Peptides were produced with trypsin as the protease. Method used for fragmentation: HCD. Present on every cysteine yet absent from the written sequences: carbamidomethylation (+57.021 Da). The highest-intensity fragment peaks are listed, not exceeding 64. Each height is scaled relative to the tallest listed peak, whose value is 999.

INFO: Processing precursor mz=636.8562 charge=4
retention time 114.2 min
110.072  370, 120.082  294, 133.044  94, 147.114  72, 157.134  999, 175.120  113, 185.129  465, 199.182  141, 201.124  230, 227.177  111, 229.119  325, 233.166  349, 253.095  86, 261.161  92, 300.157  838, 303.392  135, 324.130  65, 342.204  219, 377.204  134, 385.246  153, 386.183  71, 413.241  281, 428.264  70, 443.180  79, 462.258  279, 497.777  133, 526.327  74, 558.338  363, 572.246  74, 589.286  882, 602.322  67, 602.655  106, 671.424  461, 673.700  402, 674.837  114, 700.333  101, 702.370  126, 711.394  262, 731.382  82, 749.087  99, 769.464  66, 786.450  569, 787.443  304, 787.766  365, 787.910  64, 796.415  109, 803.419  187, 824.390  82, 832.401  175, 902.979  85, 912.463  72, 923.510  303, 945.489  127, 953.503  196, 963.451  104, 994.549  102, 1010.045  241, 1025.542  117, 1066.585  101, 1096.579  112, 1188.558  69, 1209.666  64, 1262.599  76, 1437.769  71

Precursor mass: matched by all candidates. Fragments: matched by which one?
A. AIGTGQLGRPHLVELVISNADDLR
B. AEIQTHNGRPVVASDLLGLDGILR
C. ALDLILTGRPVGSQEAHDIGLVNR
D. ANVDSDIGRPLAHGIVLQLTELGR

Answer: C
Compare the matched b and y ions: 4 for A, 3 for B, 21 for C and 1 for D.

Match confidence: 0.99
Labelled peaks: a(2) at 157.134, b(3) at 300.157, y(7) at 786.450, b(2) at 185.129, y(6) at 671.424, y(19)^3 at 673.700, imm. H at 110.072, y(5) at 558.338, int. LD at 229.119, y(8) at 923.510, b(4) at 413.241, y(8)^2 at 462.258, y(20)^3 at 711.394, y(19)^2 at 1010.045, int. LD-28 at 201.124, int. LDL at 342.204, y(18)^2 at 953.503, a(4) at 385.246, int. LI-28 at 199.182, y(9)^2 at 497.777, y(1) at 175.120, int. LI at 227.177, y(15)^2 at 796.415, y(17)^3 13C at 602.655, y(9) at 994.549, y(20)^2 at 1066.585, y(21)^3 at 749.087, int. HD at 253.095, y(17)^2 at 902.979, b(5) at 526.327, int. LTGR at 428.264, y(17)^3 at 602.322, int. AHD at 324.130, y(15)-17^2 at 787.910
Probable co-eluting peptide: LFTFHADICTLPDTEK [z=3] - y(1) at 147.114, b(2) at 261.161, y(3) at 377.204, y(5) at 589.286, y(6) at 702.370, y(7) at 803.419, b(7) at 832.401, b(8) at 945.489, y(8) at 963.451, y(11) at 1262.599